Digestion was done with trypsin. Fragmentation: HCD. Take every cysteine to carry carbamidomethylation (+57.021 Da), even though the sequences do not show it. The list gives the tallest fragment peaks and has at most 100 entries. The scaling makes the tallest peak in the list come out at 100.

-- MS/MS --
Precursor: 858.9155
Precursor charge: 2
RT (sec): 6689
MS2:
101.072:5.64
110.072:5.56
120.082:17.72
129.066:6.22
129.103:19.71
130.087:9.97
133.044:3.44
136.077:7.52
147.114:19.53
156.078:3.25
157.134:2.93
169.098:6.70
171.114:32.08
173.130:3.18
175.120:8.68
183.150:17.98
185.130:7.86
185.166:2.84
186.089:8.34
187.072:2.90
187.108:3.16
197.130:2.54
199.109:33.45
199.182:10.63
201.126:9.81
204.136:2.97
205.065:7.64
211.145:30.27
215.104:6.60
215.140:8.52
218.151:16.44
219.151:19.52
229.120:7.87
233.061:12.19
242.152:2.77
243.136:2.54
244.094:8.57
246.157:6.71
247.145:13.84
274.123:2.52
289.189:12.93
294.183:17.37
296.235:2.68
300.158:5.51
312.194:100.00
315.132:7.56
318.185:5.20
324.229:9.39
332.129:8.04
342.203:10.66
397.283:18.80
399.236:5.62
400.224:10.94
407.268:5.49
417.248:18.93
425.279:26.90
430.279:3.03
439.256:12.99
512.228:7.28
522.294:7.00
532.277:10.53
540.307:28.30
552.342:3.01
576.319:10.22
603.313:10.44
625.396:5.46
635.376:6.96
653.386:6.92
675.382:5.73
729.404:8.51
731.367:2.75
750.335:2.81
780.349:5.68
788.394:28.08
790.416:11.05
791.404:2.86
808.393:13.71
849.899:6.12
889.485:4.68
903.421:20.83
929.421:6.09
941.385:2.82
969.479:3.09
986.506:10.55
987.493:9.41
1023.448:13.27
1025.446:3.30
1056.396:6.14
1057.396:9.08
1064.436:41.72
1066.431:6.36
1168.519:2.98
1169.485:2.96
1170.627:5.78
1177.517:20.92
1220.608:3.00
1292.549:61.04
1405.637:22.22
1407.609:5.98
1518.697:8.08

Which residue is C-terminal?
Residue: lysine (K).

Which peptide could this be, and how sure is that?
TPLIDLCDGQ[Deamidated]ADQAAK (0.99)

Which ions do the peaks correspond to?
101.072 Q immonium | 129.103 y1-H2O | 130.087 y1-NH3 | 133.044 C(cam) immonium | 147.114 y1 | 171.114 a2 | 183.150 internal PL-CO | 187.072 internal GQ[Deamidated] | 199.109 b2 | 201.126 y2-NH3 | 211.145 internal PL | 218.151 y2 | 229.120 internal ID | 244.094 internal DQ | 274.123 internal LC | 289.189 y3 | 294.183 b3-H2O | 312.194 b3 | 315.132 internal ADQ | 324.229 internal PLI | 342.203 internal LID | 397.283 a4 | 399.236 y4-H2O | 400.224 y4-NH3 | 407.268 b4-H2O | 417.248 y4 | 425.279 b4 | 439.256 internal PLID | 522.294 b5-H2O | 532.277 y5 | 540.307 b5 | 552.342 internal PLIDL | 603.313 y6 | 625.396 a6 | 635.376 b6-H2O | 653.386 b6 | 808.393 y15^2+ | 1064.436 y10 | 1168.519 b11-NH3 | 1177.517 y11 | 1292.549 y12 | 1405.637 y13

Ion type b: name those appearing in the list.
b2, b3, b4, b5 and b6.